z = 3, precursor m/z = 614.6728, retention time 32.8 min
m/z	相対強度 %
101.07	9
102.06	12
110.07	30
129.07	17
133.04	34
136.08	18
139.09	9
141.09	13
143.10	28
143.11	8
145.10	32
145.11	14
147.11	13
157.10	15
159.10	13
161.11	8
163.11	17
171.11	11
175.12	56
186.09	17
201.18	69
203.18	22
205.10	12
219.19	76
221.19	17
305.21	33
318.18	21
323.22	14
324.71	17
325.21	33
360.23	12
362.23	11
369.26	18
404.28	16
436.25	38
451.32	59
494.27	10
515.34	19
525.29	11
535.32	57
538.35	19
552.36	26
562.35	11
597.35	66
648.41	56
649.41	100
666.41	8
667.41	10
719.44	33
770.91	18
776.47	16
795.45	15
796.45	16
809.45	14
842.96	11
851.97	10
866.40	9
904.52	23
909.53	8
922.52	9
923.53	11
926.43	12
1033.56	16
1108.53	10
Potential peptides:
#1 [iTRAQ8plex]-MVLAGQEC[Carbamidomethyl]PTK[iTRAQ8plex] - very high
Formula: C65[13C]14H136N20[15N]2O23S2 | Monoisotopic mass: 1841.0000 Da | Error: -1.9 ppm | Explained intensity: 38% | Cleavages seen: 10 of 10 | Peptide ends: one end was not made by the enzyme | Order not shown by the fragments: none
Explained peaks:
mz,ion
101.07,Imm-Q
102.06,Imm-E
133.04,Imm-C(cam)
305.21,cleaved tag
325.21,y3++
436.25,b1
451.32,y1
535.32,b2
552.36,y2
648.41,b3
649.41,y3
719.44,b4
776.47,b5
809.45,y4
904.52,b6
1033.56,b7

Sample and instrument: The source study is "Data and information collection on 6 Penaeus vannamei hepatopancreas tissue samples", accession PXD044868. Species sampled: Penaeus vannamei. Conditions of this sample: material: hepatopancreas; treatment: white spot syndrome virus infection; time: 12 h post infection. The protein sample was treated with trypsin for digestion. Note that the instrument was Q Exactive HF.